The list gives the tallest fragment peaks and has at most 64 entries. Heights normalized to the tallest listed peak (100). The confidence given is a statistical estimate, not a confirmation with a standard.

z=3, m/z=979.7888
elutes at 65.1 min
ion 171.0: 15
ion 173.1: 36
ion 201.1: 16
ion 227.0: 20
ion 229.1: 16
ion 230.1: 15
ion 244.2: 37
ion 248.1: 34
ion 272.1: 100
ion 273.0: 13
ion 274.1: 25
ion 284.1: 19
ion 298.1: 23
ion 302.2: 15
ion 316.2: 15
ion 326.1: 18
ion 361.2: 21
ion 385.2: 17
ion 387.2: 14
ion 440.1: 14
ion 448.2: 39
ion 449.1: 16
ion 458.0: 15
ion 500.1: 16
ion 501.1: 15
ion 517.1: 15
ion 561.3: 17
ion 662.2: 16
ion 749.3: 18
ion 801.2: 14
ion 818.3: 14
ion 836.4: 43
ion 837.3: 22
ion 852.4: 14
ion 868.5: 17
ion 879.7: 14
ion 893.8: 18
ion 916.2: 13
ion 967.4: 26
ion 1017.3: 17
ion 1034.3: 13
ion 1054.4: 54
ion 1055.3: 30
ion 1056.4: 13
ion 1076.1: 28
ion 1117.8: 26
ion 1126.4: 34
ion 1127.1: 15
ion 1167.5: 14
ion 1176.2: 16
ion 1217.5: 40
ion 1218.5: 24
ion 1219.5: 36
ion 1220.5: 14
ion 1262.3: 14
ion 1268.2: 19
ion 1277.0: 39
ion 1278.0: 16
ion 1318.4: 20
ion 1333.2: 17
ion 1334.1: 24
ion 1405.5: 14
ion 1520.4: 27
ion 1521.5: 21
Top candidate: DGVLDSVTDQD[Carbamidomethyl]SKDSTYSMSSTLSLTK (prob. 0.30); else DGVLDSVTD[Carbamidomethyl]QDSKDSTYSMSSTLSLTK (prob. 0.30); else DGVLDSVTDQDSK[Carbamidomethyl]DSTYSMSSTLSLTK (prob. 0.05); else something unlisted (prob. 0.35)
Explained peaks, assuming the first:
b_2 173.1
a_3 244.2
y_2 248.1
b_3 272.1
y_3 361.2
b_4 385.2
y_4 448.2
y_4 isotope 449.1
b_5 500.1
y_5 561.3
y_6 662.2
y_7 749.3
y_8 836.4
y_8 isotope 837.3
y_16 2+ 868.5
y_9 967.4
y_10 1054.4
y_10 isotope 1055.3
y_19 2+ 1076.1
y_20 2+ 1126.4
y_21 2+ 1176.2
y_11 1217.5
y_11 isotope 1218.5
y_22 2+ 1219.5
y_23-H2O 2+ 1268.2
y_23 2+ 1277.0
y_12 1318.4
y_13 1405.5
y_14 1520.4
y_14 isotope 1521.5

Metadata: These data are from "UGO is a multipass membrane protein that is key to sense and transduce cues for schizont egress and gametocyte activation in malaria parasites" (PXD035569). The sample derives from Plasmodium berghei ANKA. The study examines how the guanylyl cyclase GCα is regulated in Plasmodium berghei, identifying membrane cofactors UGO and SLF needed for schizont egress and gametocyte stimulation. Co-immunoprecipitations from purified gametocytes were analysed by mass spectrometry to find GCα interaction partners. Recorded for this sample: strain: ANKA; material: purified gametocytes; extract: co-immunoprecipitation, on-bead trypsin digest. Enzymatic digestion was performed using trypsin. MS/MS acquired on Orbitrap Fusion Lumos. Fragment tolerance: 0.5 m/z.